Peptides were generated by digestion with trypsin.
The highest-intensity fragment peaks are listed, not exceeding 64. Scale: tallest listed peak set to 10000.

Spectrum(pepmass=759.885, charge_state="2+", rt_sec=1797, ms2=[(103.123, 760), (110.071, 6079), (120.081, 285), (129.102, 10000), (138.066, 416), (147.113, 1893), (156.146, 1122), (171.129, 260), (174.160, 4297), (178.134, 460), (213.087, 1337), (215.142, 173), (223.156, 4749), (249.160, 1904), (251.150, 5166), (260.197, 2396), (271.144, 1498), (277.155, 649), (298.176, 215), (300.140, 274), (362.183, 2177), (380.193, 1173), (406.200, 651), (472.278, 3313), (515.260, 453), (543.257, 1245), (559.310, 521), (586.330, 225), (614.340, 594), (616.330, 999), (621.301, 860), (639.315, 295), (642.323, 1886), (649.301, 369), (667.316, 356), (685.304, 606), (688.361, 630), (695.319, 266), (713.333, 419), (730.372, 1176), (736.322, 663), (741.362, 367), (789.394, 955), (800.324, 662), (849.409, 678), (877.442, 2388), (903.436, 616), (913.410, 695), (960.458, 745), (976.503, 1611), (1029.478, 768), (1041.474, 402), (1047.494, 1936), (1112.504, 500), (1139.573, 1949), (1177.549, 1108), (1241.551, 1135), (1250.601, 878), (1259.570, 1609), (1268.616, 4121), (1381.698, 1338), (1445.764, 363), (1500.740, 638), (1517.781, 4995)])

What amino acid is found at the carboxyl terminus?
Lysine, symbol K.

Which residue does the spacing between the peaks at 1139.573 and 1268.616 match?
The step is 129.043; glutamate (E) has residue mass 129.043 and matches it.

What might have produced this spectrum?
HLEYVFNGSPDIK [very high]

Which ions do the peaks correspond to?
110.071 [imm H], 120.081 [imm F], 129.102 [y1-H2O], 147.113 [y1], 213.087 [internal PD], 223.156 [a2], 251.150 [b2], 260.197 [y2], 362.183 [b3-H2O], 380.193 [b3], 406.200 [internal LEY], 472.278 [y4], 515.260 [a4], 543.257 [b4], 559.310 [y5], 616.330 [y6], 642.323 [b5], 730.372 [y7], 789.394 [b6], 877.442 [y8], 903.436 [b7], 960.458 [b8], 976.503 [y9], 1029.478 [b9-H2O], 1047.494 [b9], 1139.573 [y10], 1241.551 [b11-H2O], 1250.601 [y11-H2O], 1259.570 [b11], 1268.616 [y11], 1381.698 [y12]